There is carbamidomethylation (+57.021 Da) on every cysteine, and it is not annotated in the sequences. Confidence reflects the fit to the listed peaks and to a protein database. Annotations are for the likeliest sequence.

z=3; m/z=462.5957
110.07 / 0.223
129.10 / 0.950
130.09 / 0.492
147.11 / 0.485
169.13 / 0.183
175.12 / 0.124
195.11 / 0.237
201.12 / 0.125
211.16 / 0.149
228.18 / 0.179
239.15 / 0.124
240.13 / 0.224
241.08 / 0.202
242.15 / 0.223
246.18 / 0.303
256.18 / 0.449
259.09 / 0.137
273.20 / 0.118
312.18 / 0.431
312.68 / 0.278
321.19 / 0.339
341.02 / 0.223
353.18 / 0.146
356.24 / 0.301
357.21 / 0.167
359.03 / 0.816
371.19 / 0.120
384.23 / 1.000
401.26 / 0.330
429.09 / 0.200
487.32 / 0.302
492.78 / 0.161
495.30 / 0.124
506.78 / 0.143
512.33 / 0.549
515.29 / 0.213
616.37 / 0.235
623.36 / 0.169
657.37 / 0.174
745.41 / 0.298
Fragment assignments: 147.11 -> y1, 246.18 -> y2, 487.32 -> y4, 616.37 -> y5, 745.41 -> y6, 256.18 -> b2, 384.23 -> b3, 512.33 -> b4, 321.19 -> b5(2+), 129.10 -> y1-H2O, 130.09 -> y1-NH3, 357.21 -> y3-NH3, 239.15 -> b2-NH3, 495.30 -> b4-NH3, 623.36 -> b5-H2O, 312.18 -> b5-H2O(2+), 228.18 -> a2, 356.24 -> a3, 241.08 -> internal EE-H2O, 242.15 -> internal LQ, 259.09 -> internal EE, 353.18 -> internal ELQ-H2O, 371.19 -> internal ELQ
Shortlist: {"RVQKEEELQVK": "99%"}
Mods: none; Formula: C59H104N18O20; Explained intensity: 66%; Bond coverage: 8 of 10; Protein match: Butyrophilin subfamily 2 member A1 (BTN2A1, Q7KYR7); Position in protein: 301-311; Taxon: Homo sapiens

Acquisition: Material from Homo sapiens was analysed. Spectra were acquired by HCD fragmentation.